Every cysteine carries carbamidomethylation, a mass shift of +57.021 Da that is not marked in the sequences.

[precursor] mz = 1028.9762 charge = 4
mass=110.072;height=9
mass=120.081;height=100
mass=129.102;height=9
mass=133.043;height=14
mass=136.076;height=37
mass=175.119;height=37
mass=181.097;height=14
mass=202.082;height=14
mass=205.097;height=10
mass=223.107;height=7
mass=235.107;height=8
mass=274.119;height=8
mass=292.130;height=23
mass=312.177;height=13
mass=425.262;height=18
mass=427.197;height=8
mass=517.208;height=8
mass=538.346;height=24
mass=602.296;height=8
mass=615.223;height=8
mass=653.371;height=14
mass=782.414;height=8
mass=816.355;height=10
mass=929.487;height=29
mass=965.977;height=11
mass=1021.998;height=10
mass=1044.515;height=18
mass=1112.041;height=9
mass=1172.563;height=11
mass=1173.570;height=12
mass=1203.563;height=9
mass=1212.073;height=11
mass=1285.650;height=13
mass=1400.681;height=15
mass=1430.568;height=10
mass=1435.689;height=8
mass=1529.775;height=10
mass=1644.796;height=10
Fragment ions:
m/z 175.119: y1 +R
m/z 312.177: y2 +H
m/z 425.262: y3 +L
m/z 538.346: y4 +I
m/z 653.371: y5 +D
m/z 782.414: y6 +E
m/z 929.487: y7 +F
m/z 1044.515: y8 +D
m/z 1172.563: y9 +Q
m/z 1285.650: y10 +L
m/z 1400.681: y11 +D
m/z 965.977: y16 2+
m/z 1212.073: y20 2+
m/z 205.097: b2 +FG
m/z 292.130: b3 +S
m/z 615.223: b5 +YC
m/z 1430.568: b13
m/z 1203.563: y20-NH3 2+
m/z 274.119: b3-H2O
m/z 202.082: internal SN
m/z 517.208: internal PTTCG
m/z 110.072: imm H
m/z 120.081: imm F
m/z 133.043: imm C(cam)
m/z 136.076: imm Y
m/z 1173.570: y9 isotope
Peptide matches:
  FGSYCPTTCGIADFLSNYQTSVDKDLQDFEDILHR (near certain)
Modified residues: only the fixed ones
Monoisotopic mass: 4111.8568 Da
Intensity explained: 81%
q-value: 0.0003
Protein's organism: Equus caballus
Precursor neutral mass: 4111.876 Da

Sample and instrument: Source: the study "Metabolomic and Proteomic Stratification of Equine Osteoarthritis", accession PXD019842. Sampled organism(s): Equus caballus. Sample conditions: material: synovial fluid; extract: native (no depletion). The enzyme used for digestion was trypsin. Data were collected on Q Exactive.